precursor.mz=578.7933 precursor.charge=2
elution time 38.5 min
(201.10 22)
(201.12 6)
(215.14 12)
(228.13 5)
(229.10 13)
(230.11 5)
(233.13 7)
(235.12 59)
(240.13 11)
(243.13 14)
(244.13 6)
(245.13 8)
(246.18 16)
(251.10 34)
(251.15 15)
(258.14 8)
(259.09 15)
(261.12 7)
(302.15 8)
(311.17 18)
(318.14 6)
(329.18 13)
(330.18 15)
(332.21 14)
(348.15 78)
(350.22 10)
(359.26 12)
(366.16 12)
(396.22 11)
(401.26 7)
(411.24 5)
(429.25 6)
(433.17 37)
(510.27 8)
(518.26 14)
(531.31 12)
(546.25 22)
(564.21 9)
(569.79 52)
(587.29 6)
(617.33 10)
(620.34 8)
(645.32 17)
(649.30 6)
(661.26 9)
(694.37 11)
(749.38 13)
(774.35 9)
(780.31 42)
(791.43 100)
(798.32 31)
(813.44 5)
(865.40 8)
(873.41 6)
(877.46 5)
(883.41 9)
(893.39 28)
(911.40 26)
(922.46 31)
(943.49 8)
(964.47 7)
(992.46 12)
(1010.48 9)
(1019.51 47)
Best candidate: HPMPYGDLVK
Confidence: 99%
PTMs: none; Error: -2.3 ppm; Matched intensity: 68%
Annotated peaks: 201.10 = int PM-CO; 229.10 = int PM; 233.13 = int PY-CO; 235.12 = b2; 246.18 = y2; 261.12 = int PY; 318.14 = int PYG; 348.15 = b3-H2O; 359.26 = y3; 366.16 = b3; 396.22 = y7++; 433.17 = int PYGD; 510.27 = y9++; 531.31 = y5; 546.25 = int PYGDL; 569.79 = parent-H2O++; 645.32 = int PYGDLV; 661.26 = int PMPYGD; 694.37 = y6; 780.31 = b7-H2O; 791.43 = y7; 798.32 = b7; 883.41 = a8; 893.39 = b8-H2O; 911.40 = b8; 922.46 = y8; 992.46 = b9-H2O; 1010.48 = b9; 1019.51 = y9

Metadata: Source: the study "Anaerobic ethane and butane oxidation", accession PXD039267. Cell pellets washed in PBS, lysed in 5% SDS with DTT, alkylated with iodoacetamide, S-Trap digestion; nanoLC-MS/MS on Q Exactive HF-X; searched against closed MAGs in Proteome Discoverer. Protease used: trypsin. The peptide ions were fragmented by HCD.